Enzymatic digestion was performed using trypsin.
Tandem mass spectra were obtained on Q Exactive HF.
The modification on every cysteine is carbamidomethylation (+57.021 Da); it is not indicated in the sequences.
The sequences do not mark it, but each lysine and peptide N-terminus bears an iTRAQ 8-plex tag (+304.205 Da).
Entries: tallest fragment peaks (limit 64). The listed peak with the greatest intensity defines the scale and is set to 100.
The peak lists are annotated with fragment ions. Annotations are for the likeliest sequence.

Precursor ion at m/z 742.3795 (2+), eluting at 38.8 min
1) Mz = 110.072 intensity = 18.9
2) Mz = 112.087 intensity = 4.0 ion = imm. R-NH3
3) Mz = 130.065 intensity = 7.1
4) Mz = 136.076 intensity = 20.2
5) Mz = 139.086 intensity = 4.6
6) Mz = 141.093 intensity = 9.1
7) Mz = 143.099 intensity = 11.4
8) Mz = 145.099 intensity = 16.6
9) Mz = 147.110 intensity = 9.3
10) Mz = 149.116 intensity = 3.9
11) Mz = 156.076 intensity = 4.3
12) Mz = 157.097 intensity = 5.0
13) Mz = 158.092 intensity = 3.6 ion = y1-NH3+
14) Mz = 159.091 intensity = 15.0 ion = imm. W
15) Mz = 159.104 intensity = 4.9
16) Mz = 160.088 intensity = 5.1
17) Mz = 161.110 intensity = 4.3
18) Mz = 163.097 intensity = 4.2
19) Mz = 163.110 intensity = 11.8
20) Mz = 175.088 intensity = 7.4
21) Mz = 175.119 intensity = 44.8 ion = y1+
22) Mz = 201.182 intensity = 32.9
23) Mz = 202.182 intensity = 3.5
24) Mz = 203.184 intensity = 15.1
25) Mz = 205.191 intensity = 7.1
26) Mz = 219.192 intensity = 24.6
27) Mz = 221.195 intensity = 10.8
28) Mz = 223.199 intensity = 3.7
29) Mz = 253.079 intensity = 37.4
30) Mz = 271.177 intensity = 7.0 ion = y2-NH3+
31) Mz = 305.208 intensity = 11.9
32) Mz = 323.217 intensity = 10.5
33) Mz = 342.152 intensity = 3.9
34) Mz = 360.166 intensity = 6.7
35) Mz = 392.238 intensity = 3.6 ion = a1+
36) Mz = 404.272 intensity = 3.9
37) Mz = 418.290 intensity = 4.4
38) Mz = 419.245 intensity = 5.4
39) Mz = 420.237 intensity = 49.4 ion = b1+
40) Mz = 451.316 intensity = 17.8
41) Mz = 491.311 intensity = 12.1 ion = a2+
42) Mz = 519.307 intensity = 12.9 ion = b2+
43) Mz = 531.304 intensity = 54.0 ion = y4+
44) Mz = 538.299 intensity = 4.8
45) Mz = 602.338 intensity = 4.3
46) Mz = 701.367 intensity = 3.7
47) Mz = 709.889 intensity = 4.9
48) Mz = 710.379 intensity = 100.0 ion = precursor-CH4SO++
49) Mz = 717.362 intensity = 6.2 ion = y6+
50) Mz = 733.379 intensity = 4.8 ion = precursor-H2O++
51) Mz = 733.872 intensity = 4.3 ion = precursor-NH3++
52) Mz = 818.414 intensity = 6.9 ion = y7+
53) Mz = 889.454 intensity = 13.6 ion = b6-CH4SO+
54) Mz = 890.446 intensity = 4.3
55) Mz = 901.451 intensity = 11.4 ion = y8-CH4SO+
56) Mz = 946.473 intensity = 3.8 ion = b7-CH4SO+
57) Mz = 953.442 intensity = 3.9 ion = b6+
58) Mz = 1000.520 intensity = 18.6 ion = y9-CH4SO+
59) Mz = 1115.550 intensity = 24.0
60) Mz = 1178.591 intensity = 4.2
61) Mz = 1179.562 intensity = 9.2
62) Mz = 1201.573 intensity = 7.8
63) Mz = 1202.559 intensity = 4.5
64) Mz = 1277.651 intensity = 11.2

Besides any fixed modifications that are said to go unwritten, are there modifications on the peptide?
Affirmative: oxidation on M3.

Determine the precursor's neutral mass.
Neutral mass: 1482.744 Da; formula: (m/z − 1.00728) × 2.

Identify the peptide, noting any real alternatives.
* DVM(+15.99)TADGWLR (confident, 99%)

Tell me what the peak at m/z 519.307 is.
What appears at m/z 519.307 is b2+, namely the first 2 residues (DV), charge 1+.

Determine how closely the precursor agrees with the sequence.
From the calculated m/z, 742.3795, an error of +0.1 ppm follows.

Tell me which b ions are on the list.
b1, b2 and b6.

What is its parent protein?
Putative 4-coumarate--CoA ligase 1 (C7M84_022258, A0A3R7Q2U8), residues 129 to 138.